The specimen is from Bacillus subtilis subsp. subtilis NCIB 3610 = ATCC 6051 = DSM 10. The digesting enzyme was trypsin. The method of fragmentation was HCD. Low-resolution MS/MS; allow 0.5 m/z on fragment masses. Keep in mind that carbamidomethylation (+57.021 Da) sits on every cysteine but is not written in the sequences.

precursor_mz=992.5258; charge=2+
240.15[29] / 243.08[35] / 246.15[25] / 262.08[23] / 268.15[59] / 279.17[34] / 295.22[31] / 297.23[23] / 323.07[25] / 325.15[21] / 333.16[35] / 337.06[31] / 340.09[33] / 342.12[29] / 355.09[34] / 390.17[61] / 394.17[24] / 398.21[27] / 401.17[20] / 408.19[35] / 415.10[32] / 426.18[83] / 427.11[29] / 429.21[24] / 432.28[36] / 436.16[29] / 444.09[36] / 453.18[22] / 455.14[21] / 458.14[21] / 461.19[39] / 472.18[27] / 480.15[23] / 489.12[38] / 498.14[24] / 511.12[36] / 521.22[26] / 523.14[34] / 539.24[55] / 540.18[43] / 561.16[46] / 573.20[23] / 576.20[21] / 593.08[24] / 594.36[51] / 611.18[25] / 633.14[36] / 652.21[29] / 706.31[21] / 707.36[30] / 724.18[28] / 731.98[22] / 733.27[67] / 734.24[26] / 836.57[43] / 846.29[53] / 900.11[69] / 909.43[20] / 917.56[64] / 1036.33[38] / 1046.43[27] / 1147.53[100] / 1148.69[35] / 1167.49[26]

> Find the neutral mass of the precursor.
In daltons, 1983.037, from (m/z − 1.00728) × 2.

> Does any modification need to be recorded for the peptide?
No reportable modification.

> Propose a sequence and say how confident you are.
ANPGLSAIITEAIGDEWVK
Reliability: very strong

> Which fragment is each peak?
246.15 y2, 323.07 b4-NH3, 340.09 b4, 432.28 y3, 436.16 b5-NH3, 453.18 b5, 523.14 b6-NH3, 561.16 y4, 593.08 b7-H2O, 611.18 b7, 706.31 b8-H2O, 707.36 b8-NH3, 724.18 b8, 733.27 y6, 734.24 y6 isotope, 846.29 y7, 900.11 y17++, 917.56 y8, 1046.43 y9, 1147.53 y10, 1148.69 y10 isotope

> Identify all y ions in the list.
y2, y3, y4, y6, y7, y8, y9, y10 and y17.

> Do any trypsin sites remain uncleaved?
There are none.

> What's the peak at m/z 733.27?
The ion y6 accounts for m/z 733.27: the last 6 residues (GDEWVK), charge 1+.